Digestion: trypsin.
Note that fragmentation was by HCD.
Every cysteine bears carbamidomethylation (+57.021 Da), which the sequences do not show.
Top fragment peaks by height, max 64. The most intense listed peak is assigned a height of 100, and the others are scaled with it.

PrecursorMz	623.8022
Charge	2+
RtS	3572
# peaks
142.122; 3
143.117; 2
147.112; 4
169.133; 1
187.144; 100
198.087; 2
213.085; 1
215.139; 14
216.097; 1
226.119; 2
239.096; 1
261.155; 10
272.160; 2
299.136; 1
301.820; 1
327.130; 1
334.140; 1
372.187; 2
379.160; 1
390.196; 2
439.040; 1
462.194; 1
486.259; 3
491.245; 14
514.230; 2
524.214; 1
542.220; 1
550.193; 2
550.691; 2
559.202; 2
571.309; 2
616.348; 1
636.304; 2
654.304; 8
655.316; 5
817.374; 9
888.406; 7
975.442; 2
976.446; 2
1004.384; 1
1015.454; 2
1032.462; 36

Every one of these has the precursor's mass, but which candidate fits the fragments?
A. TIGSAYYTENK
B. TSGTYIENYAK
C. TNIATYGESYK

The answer is A.

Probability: 99%
Peak assignments: 147.112: y1, 187.144: a2, 198.087: int(GSA-H2O), 215.139: b2, 216.097: int(GSA), 261.155: y2, 272.160: b3, 372.187: y3-H2O, 379.160: int(GSAY), 390.196: y3, 491.245: y4, 636.304: y5-H2O, 654.304: y5, 817.374: y6, 888.406: y7, 975.442: y8, 1032.462: y9